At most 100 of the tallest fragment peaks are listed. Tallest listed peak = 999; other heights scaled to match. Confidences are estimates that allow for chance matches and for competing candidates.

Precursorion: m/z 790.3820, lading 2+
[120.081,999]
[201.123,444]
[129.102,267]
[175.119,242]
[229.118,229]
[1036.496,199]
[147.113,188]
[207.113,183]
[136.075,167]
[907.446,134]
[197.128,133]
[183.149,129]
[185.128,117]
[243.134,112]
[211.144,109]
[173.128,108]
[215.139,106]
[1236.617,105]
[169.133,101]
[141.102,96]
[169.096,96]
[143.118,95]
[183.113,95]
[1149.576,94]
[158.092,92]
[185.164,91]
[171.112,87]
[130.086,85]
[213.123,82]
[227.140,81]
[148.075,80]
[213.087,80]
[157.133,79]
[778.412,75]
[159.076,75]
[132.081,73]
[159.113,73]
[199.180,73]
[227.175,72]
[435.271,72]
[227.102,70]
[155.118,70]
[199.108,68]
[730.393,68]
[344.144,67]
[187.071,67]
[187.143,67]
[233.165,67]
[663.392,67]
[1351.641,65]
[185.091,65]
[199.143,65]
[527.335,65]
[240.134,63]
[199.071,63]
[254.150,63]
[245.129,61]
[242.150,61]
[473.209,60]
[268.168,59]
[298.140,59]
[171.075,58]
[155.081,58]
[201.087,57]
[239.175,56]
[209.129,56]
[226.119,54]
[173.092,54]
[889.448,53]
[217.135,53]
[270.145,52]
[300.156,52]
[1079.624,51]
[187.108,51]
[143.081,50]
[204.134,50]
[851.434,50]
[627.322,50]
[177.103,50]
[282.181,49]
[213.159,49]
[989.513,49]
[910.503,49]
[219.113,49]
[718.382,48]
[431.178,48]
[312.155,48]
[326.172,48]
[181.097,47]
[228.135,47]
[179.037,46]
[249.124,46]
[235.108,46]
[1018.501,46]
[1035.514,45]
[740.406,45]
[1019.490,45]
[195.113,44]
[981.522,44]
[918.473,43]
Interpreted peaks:
m/z 175.119: y1
m/z 435.271: y3
m/z 663.392: y5
m/z 778.412: y6
m/z 907.446: y7
m/z 1036.496: y8
m/z 1149.576: y9
m/z 1236.617: y10
m/z 1351.641: y11
m/z 229.118: b2
m/z 344.144: b3
m/z 431.178: b4
m/z 158.092: y1-NH3
m/z 889.448: y7-H2O
m/z 201.123: a2
m/z 120.081: F immonium
Call: N[Deamidated]LDSLEEDLDFLR, firm
Chemical formula: C68H106N16O27
Calculated mass: 1578.7413 Da
Organism: Homo sapiens
Precursor neutral mass: 1578.749 Da

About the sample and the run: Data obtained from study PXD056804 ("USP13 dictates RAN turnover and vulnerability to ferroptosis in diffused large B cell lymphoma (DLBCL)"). The biological source of the sample is Homo sapiens. Experimental condition: strain: HEK293T; material: cells; genotype: empty vector; medium: DMEM with 10% fetal bovine serum; time: 48 h after transfection. Proteins were subjected to digestion with trypsin. Instrument: Q Exactive (fragmentation by HCD).